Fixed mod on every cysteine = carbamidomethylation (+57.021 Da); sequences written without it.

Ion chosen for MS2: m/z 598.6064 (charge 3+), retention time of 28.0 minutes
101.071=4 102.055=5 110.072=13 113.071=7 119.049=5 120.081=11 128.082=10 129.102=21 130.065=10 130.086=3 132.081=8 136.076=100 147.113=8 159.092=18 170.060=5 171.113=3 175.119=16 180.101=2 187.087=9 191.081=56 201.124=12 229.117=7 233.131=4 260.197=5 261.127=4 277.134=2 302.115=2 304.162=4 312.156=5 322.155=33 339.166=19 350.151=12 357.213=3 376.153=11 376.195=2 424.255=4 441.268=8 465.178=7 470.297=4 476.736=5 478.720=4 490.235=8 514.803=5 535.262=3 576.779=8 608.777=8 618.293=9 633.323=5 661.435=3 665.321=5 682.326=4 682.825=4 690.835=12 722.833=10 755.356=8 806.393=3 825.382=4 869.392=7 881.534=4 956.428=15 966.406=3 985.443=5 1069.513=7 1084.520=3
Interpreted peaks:
- y1, 175.12
- y3, 376.20
- y4, 490.24
- y5, 618.29
- y6, 755.36
- y7, 869.39
- y8, 956.43
- y8++, 478.72
- y9, 1069.51
- y9++, 535.26
- y10++, 608.78
- y11++, 665.32
- y12++, 722.83
- b2, 350.15
- b3, 465.18
- y10-CH4SO++, 576.78
- y11-CH4SO++, 633.32
- y12-CH4SO++, 690.84
- a2, 322.16
- internal-IS, 201.12
- internal-DI, 229.12
- internal-IM(ox)-CO, 233.13
- internal-IM(ox), 261.13
- internal-WD, 302.12
- internal-DIM(ox), 376.15
- Q immonium, 101.07
- H immonium, 110.07
- Y immonium, 136.08
- W immonium, 159.09
Best candidate: YWDIM(ox)ISNHQNSNR (confidence 0.99)
Elemental formula: C76H112N24O25S
Monoisotopic mass: 1792.7951 Da
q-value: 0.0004
Protein's organism: Homo sapiens
Neutral mass: 1792.797 Da

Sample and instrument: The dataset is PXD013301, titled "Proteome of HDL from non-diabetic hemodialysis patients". The sample was taken from Homo sapiens. The sample: material: HDL from plasma; clinical group: healthy control (potential kidney donor). Enzyme: trypsin. Acquired on Q Exactive.